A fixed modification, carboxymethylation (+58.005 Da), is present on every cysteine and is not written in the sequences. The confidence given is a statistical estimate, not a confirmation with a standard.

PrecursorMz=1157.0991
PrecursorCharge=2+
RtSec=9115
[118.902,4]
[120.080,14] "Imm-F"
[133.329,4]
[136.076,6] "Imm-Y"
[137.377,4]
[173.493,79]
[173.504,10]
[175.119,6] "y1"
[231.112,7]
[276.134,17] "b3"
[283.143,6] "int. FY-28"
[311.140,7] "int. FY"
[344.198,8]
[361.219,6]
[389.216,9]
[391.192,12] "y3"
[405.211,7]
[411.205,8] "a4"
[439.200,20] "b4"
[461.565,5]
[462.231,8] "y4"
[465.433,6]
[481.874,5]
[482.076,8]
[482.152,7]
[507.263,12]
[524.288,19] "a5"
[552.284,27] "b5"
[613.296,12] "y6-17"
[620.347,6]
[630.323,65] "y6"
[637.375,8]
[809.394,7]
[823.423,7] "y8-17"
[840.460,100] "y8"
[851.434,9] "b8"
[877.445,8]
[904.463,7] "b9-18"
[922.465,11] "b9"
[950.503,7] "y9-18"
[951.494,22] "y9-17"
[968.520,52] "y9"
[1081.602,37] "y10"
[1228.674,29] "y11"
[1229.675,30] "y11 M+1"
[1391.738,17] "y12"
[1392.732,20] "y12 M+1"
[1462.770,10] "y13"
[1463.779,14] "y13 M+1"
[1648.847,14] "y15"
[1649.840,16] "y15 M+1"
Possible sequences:
1. GAFYLLGEAYFIQPLPAASER (secure, 99%)
Theoretical neutral mass: 2312.1841 Da
Mass error: -0.2 ppm
Bond coverage: 14 of 20
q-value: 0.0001
Taxon: Homo sapiens
Observed mass: 2312.184 Da

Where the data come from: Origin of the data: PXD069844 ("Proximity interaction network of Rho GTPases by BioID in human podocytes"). Organism of origin: Homo sapiens. Protein cleavage by trypsin. The data come from Orbitrap Fusion.